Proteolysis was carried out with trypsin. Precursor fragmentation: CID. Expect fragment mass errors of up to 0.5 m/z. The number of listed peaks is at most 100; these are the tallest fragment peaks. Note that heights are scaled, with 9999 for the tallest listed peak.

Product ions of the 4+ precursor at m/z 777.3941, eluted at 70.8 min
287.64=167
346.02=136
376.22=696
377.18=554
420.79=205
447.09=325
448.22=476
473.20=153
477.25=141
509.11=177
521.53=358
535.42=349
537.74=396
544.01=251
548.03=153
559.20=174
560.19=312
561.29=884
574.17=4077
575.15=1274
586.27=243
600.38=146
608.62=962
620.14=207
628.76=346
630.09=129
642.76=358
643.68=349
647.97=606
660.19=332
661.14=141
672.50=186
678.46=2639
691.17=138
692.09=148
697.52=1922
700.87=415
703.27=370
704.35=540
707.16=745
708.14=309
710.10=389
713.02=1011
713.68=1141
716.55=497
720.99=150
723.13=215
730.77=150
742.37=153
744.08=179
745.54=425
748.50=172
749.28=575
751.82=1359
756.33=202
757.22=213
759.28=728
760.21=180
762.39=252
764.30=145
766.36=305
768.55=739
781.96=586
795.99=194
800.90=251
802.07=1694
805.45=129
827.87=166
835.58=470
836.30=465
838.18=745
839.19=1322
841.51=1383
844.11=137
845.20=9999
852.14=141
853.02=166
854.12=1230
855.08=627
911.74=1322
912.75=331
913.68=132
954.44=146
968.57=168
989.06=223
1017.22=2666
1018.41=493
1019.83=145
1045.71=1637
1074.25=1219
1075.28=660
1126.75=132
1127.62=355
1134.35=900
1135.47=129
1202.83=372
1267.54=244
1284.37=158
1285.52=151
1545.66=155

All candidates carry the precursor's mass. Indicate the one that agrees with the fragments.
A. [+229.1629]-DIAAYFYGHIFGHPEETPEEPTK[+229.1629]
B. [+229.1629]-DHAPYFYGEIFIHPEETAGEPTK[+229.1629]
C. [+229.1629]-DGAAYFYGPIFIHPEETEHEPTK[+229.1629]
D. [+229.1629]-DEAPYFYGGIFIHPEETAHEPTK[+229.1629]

C, i.e. [+229.1629]-DGAAYFYGPIFIHPEETEHEPTK[+229.1629].

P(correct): 99%
Ions assigned: b20 3+ = 845.20; y3 = 574.17; b7 = 1017.22; y15 3+ = 678.46; y16 3+ = 697.52; b19 3+ = 802.07; y16 2+ = 1045.71; b13 2+ = 841.51; y17 3+ = 751.82; b20-H2O 3+ = 839.19; y13 2+ = 911.74; y3 iso1 = 575.15; b6 = 854.12; b8 = 1074.25; y10 2+ = 713.68; b18 2+ = 1134.35; b5 = 707.16; y12 2+ = 838.18; y1 = 376.22; b8 iso1 = 1075.28; b6 iso1 = 855.08; y11 2+ = 781.96; b7 iso1 = 1018.41; b6-H2O = 836.30; y4 = 703.27; b5 iso1 = 708.14; b4 = 544.01; y5 2+ = 420.79